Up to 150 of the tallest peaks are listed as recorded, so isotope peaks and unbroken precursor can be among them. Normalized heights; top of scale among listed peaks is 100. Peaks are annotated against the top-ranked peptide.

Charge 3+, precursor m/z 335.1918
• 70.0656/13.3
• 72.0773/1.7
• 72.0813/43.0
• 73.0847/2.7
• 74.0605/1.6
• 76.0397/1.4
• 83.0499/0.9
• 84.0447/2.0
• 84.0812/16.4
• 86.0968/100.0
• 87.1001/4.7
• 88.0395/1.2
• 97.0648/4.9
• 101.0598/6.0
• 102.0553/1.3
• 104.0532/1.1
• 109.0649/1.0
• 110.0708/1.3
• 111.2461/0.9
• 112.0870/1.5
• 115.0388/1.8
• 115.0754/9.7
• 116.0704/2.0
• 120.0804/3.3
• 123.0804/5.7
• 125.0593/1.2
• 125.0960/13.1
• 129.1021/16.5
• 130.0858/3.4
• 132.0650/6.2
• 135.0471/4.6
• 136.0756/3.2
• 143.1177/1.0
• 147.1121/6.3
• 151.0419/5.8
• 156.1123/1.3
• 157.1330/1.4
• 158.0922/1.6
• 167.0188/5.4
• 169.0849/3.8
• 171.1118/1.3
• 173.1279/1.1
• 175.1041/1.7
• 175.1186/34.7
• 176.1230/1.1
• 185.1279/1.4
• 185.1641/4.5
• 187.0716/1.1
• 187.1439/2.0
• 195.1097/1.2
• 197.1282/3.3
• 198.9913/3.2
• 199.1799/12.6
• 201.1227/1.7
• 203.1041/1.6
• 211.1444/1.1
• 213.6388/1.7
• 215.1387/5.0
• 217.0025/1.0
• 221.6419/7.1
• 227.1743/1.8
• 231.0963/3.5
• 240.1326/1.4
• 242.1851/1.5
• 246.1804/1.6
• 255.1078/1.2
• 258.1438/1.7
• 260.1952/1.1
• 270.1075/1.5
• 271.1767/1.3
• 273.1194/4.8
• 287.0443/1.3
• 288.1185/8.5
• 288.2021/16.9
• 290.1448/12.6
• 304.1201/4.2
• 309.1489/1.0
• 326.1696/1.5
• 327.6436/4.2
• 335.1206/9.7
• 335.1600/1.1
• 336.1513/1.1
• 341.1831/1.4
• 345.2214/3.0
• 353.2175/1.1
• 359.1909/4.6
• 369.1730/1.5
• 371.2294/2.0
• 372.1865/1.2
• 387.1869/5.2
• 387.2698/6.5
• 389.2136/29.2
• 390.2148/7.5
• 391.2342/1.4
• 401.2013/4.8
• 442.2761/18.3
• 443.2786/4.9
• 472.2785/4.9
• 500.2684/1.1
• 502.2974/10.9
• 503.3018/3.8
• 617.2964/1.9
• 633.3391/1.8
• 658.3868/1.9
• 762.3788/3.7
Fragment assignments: 175.1186 -> y1 | 288.2021 -> y2 | 387.2698 -> y3 | 502.2974 -> y4 | 633.3391 -> y5 | 762.3788 -> y6 | 242.1851 -> b2 | 371.2294 -> b3 | 617.2964 -> b5 | 309.1489 -> b5++ | 158.0922 -> y1-NH3 | 271.1767 -> y2-NH3 | 353.2175 -> b3-H2O | 240.1326 -> KE-H2O internal | 258.1438 -> KE internal | 72.0813 -> V immonium | 84.0447 -> E-H2O immonium | 84.0812 -> K-NH3 immonium | 86.0968 -> L/I immonium | 88.0395 -> D immonium | 102.0553 -> E immonium | 104.0532 -> M immonium | 112.0870 -> R-NH3 immonium | 73.0847 -> V immonium M+1 | 87.1001 -> L/I immonium M+1 | 176.1230 -> y1 M+1 | 503.3018 -> y4 M+1
Plausible peptides:
- LKEMDVLR (prob. 99%)
Calculated monoisotopic mass: 1002.5532 Da
Precursor error: +0.4 ppm
Intensity explained: 45%
Cleavages seen: 6 of 7
Protein: Protein GCN20 (GCN20, P43535)
Position in protein: 297-304
Taxon: Saccharomyces cerevisiae

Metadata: The material is from Saccharomyces cerevisiae. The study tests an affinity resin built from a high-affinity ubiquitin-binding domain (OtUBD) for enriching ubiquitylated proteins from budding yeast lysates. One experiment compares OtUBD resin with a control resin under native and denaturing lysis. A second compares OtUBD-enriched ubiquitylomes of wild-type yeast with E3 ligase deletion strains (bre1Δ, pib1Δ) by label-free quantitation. Experimental condition: material: whole cell lysate, affinity pulldown eluate; medium: YPD; time: mid-exponential phase. Cleaved with trypsin. Source instrument: Q Exactive.